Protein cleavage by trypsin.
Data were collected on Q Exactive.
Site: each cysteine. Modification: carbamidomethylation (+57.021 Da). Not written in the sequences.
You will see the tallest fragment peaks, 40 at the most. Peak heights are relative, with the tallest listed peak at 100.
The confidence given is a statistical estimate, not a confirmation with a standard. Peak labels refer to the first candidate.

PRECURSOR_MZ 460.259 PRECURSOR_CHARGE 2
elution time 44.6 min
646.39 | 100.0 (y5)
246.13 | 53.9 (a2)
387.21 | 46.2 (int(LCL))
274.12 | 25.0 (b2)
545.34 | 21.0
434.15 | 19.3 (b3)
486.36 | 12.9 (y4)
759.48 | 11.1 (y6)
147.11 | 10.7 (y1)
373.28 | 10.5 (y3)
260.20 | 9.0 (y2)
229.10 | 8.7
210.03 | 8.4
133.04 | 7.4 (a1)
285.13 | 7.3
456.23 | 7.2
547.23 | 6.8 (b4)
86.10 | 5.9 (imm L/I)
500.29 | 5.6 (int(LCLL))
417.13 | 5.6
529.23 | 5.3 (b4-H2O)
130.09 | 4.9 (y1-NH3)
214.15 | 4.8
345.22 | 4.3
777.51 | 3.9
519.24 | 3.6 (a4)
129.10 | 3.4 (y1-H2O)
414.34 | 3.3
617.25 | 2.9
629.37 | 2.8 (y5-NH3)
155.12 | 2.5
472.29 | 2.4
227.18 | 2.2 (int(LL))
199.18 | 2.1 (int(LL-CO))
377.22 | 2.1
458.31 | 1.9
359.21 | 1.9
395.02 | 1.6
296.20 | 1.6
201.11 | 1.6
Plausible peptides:
- CLCLLIK | 0.99
Chemical formula: C40H74N10O10S2
Cleavages seen: 6 of 6
Precursor neutral mass: 918.503 Da